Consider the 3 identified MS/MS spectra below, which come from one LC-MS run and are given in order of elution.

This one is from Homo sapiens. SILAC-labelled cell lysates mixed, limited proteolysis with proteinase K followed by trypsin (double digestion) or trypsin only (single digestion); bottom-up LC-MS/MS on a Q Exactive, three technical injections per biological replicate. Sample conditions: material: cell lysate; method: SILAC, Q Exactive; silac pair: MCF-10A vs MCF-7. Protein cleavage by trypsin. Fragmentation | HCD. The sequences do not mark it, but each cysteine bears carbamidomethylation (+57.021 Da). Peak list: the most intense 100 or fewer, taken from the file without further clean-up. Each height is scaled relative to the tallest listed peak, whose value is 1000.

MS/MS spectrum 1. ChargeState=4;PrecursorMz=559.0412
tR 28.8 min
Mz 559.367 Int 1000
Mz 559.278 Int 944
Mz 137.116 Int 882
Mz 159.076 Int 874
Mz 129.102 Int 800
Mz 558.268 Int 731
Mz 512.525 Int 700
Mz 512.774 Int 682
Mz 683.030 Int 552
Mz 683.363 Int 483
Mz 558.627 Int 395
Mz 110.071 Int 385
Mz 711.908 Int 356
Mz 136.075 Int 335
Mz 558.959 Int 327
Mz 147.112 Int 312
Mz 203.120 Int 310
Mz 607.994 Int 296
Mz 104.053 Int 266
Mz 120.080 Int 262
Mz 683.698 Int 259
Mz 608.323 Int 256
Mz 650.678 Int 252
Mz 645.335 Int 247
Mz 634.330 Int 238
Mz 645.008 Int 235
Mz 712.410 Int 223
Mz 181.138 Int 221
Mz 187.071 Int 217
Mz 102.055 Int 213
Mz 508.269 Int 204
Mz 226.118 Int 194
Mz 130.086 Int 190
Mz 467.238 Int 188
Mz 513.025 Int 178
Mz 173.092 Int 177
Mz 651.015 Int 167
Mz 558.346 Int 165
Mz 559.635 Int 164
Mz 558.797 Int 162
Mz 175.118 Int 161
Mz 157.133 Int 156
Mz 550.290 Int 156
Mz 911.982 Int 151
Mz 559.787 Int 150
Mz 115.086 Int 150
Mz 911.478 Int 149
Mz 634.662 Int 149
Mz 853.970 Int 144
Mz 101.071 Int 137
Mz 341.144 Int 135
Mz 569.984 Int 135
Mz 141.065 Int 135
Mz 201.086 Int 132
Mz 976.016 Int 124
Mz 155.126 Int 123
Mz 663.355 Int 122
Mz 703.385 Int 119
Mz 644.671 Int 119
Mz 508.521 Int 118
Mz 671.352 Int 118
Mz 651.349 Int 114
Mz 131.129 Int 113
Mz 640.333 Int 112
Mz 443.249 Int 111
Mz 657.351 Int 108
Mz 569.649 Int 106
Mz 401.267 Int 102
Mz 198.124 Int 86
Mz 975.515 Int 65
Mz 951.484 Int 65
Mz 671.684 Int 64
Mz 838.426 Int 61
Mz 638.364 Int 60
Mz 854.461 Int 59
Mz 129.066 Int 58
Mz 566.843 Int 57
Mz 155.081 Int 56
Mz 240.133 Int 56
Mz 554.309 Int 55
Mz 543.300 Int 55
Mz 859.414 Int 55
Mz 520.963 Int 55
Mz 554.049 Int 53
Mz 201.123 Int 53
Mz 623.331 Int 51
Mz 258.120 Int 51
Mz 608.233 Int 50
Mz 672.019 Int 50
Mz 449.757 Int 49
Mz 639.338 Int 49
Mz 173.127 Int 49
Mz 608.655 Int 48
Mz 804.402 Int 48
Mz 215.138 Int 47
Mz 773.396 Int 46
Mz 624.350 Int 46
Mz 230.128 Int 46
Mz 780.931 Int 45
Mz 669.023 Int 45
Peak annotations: immonium Q at 101.071 | immonium E at 102.055 | immonium H at 110.071 | immonium F at 120.080 | y1-H2O at 129.102 | y1-NH3 at 130.086 | y1 at 147.112 | a2 at 159.076 | b2 at 187.071 | int PQD at 341.144 | y18^4 at 512.525 | y18^4+i at 512.774 | y18^4+2i at 513.025 | y15^3 at 569.649 | y15^3+i at 569.984 | y16^3 at 607.994 | y16^3+i at 608.323 | y16^3+2i at 608.655 | y17^3 at 650.678 | y17^3+i at 651.015 | y17^3+2i at 651.349 | y18^3 at 683.030 | y18^3+i at 683.363 | y18^3+2i at 683.698 | y13^2 at 711.908 | y13^2+i at 712.410 | y15^2 at 853.970 | y16^2 at 911.478 | y16^2+i at 911.982 | y17^2 at 975.515 | y17^2+i at 976.016
What it could be:
* DAPQDFHPDRVKARGPGLEK | 0.90
PTMs: none | Elemental formula: C97H153N31O30 | Theoretical neutral mass: 2232.1400 Da | Bonds covered: 6 of 19 | Taxon: Homo sapiens

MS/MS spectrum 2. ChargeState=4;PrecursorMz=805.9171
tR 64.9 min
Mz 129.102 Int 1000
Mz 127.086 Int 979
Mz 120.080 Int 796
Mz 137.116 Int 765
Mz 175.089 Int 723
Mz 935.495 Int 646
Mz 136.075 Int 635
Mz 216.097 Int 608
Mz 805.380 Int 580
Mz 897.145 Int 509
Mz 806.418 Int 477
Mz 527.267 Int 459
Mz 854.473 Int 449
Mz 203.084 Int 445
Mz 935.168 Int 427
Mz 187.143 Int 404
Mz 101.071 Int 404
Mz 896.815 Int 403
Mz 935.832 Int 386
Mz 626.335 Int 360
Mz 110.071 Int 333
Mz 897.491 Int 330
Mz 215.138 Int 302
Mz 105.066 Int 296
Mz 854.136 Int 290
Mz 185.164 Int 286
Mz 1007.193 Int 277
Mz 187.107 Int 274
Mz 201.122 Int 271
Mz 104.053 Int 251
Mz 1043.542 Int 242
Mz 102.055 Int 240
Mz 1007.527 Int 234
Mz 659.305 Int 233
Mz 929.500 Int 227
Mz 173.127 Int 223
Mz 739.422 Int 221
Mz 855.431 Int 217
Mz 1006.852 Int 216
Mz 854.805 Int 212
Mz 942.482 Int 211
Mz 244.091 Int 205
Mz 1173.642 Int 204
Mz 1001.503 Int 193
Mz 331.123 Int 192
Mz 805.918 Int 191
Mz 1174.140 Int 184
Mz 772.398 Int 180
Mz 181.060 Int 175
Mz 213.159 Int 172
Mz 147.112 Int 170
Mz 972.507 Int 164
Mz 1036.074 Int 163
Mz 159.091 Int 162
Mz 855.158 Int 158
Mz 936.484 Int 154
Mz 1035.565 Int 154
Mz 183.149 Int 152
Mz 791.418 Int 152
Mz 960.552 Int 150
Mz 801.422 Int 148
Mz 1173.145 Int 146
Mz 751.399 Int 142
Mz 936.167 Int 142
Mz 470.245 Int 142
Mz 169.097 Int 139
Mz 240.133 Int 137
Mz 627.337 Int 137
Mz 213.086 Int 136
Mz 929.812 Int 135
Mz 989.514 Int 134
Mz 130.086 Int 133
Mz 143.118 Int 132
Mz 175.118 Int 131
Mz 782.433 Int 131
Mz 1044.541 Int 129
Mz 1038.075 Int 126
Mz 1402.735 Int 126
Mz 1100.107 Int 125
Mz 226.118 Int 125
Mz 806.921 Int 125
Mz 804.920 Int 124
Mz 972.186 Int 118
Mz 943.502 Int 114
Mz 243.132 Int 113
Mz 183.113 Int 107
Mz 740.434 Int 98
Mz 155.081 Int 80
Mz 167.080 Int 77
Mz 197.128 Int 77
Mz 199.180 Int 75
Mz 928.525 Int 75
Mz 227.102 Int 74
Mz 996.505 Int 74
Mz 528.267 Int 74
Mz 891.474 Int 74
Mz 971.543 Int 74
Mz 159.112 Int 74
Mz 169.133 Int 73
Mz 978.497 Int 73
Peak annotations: immonium Q at 101.071 | immonium E at 102.055 | immonium M at 104.053 | immonium F at 120.080 | y1-H2O at 129.102 | y1-NH3 at 130.086 | y1 at 147.112 | a2 at 175.089 | b2 at 203.084 | int GAS at 216.097 | int DGA at 244.091 | int SQD at 331.123 | y19^3 at 782.433 | precursor-H2O^4 at 801.422 | precursor^4 at 805.918 | y21^3 at 854.136 | y21^3+i at 854.473 | y21^3+2i at 854.805 | y23^3 at 896.815 | y23^3+i at 897.145 | y24^3 at 935.168 | y24^3+i at 935.495 | y24^3+2i at 935.832 | y24^3+3i at 936.167 | y8 at 960.552 | y26^3 at 1006.852 | y26^3+i at 1007.193 | y26^3+2i at 1007.527 | y19^2 at 1173.145 | y19^2+i at 1173.642 | y19^2+2i at 1174.140
What it could be:
* AMSQDGASQFQEVIRQELELSVKKELEK | 0.90
PTMs: none | Elemental formula: C138H230N38O48S | Theoretical neutral mass: 3219.6445 Da | Bonds covered: 7 of 27 | Taxon: Homo sapiens

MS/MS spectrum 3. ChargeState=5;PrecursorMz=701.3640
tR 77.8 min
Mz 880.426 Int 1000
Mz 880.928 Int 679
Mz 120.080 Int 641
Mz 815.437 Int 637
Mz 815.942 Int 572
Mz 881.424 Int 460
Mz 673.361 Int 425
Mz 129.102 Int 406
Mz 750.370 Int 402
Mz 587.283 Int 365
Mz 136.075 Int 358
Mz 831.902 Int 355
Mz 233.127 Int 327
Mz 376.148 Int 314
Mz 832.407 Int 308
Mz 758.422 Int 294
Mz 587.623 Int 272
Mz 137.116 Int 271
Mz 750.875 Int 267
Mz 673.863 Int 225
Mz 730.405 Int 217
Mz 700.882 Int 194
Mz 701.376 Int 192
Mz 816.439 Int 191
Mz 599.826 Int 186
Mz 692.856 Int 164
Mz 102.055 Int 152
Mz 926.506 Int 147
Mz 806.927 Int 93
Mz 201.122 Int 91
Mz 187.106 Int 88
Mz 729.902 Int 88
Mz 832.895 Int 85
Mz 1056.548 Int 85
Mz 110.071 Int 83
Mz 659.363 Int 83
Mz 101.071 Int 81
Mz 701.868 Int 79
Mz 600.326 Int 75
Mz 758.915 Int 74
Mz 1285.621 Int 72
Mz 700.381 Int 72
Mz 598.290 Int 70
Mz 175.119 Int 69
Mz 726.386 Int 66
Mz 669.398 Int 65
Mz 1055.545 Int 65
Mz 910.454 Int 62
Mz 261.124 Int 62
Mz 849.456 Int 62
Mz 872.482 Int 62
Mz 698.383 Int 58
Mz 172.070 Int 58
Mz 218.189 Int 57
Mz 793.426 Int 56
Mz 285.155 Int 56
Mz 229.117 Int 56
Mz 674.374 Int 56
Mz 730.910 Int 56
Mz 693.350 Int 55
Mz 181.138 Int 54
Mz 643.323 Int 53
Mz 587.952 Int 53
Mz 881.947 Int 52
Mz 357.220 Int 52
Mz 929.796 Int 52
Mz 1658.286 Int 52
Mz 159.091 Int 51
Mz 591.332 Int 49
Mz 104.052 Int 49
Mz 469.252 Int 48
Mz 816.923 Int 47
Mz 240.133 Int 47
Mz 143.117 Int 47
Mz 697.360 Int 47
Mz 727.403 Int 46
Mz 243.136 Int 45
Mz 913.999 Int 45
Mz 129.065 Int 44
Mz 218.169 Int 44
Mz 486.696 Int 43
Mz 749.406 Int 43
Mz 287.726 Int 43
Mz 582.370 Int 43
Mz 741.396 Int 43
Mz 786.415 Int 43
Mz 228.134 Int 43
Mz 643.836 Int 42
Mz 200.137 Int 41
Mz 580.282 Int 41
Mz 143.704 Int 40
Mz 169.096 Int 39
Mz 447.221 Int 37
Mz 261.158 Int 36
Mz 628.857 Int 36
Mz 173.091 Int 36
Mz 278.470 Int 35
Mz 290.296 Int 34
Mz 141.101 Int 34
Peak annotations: immonium E at 102.055 | immonium F at 120.080 | immonium Y at 136.075 | int GN at 172.070 | int TA at 173.091 | y1 at 175.119 | int NL-CO at 200.137 | int VT at 201.122 | int NL at 228.134 | int PY-CO at 233.127 | int PY at 261.124 | int FL at 261.158 | int LGN at 285.155 | b3 at 357.220 | int PYD at 376.148 | y3 at 469.252 | y4-H2O at 580.282 | b5 at 582.370 | y14^3 at 587.283 | y14^3+i at 587.623 | y14^3+2i at 587.952 | y4 at 598.290 | b11^2 at 599.826 | b11^2+i at 600.326 | y10^2 at 643.323 | b6 at 669.398 | b12^2 at 673.361 | b12^2+i at 673.863 | y11^2 at 692.856 | y5 at 726.386 | b13^2 at 729.902 | b13^2+i at 730.405 | b13^2+2i at 730.910 | b14-H2O^2 at 749.406 | y12^2 at 750.370 | y12^2+i at 750.875 | b14^2 at 758.422 | b15-NH3^2 at 806.927 | b15^2 at 815.437 | b15^2+i at 815.942 | b15^2+2i at 816.439 | y13^2 at 831.902 | y13^2+i at 832.407 | y14^2 at 880.426 | y14^2+i at 880.928 | y14^2+2i at 881.424 | y7 at 926.506 | y8 at 1055.545 | y8+i at 1056.548 | y10 at 1285.621
What it could be:
* SRLPKSPPYTAFLGNLPYDVTEESIKEFFR selected as M+1 | 0.85
PTMs: none | Elemental formula: C163H245N39O47 | Theoretical neutral mass: 3500.7980 Da | Bonds covered: 19 of 29 | Taxon: Homo sapiens